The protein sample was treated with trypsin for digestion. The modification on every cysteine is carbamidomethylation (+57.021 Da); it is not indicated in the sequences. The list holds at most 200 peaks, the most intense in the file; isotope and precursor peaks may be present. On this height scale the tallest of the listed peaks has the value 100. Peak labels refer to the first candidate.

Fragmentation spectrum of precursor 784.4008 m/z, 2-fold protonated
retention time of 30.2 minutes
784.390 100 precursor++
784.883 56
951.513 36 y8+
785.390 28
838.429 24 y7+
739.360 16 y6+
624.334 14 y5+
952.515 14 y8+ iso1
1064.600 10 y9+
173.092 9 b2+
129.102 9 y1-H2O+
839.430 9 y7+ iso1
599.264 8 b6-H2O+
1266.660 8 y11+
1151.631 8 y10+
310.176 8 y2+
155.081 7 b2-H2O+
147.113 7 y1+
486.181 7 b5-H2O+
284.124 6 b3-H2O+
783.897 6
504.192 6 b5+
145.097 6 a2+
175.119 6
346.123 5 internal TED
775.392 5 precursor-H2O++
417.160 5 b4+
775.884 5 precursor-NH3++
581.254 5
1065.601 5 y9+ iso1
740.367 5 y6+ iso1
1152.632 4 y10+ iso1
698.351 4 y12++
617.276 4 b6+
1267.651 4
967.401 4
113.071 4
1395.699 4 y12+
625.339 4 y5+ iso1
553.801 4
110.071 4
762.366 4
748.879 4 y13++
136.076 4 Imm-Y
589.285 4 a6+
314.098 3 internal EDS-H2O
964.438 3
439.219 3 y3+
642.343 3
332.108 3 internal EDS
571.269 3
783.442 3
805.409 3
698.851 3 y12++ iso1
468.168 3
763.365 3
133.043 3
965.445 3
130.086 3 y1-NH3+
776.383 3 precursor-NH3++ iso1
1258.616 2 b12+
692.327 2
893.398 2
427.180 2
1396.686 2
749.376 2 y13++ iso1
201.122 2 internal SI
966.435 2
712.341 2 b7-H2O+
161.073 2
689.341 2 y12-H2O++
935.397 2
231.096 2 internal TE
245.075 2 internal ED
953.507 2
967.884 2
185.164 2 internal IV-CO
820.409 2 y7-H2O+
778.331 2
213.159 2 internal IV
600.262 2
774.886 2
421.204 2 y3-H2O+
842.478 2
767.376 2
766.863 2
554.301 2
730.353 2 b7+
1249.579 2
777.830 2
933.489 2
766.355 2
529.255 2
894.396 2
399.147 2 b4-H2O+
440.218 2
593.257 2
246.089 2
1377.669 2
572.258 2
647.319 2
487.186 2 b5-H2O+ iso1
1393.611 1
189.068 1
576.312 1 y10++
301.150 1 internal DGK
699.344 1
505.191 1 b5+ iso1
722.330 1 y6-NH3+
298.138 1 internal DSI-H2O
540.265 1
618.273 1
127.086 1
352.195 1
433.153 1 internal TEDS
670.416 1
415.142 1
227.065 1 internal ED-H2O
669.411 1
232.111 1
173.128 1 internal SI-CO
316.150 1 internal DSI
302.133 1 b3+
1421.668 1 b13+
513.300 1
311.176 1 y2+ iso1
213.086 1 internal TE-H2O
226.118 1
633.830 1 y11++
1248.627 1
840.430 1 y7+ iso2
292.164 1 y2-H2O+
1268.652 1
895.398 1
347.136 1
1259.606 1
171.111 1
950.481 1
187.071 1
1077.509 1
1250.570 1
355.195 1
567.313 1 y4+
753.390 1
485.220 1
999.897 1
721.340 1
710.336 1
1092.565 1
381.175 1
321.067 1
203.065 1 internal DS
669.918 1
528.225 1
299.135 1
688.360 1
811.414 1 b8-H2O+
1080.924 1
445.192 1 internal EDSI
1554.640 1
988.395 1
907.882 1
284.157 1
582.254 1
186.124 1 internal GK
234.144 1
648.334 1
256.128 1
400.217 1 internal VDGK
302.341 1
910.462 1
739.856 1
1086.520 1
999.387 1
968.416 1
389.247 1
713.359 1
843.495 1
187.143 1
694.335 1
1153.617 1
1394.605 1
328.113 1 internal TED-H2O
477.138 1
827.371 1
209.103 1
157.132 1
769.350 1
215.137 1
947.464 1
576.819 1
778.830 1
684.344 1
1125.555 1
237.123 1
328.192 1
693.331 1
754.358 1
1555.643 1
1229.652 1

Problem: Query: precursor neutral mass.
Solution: It comes to 1566.787 Da, via (m/z − 1.00728) × 2.

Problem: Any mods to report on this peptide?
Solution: Negative.

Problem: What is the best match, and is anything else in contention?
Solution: ATEDSIIVDGKEYK
Confidence: fairly confident

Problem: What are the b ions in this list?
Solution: b2, b3, b4, b5, b6, b7, b12 and b13.

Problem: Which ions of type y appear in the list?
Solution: y1, y2, y3, y4, y5, y6, y7, y8, y9, y10, y11, y12 and y13.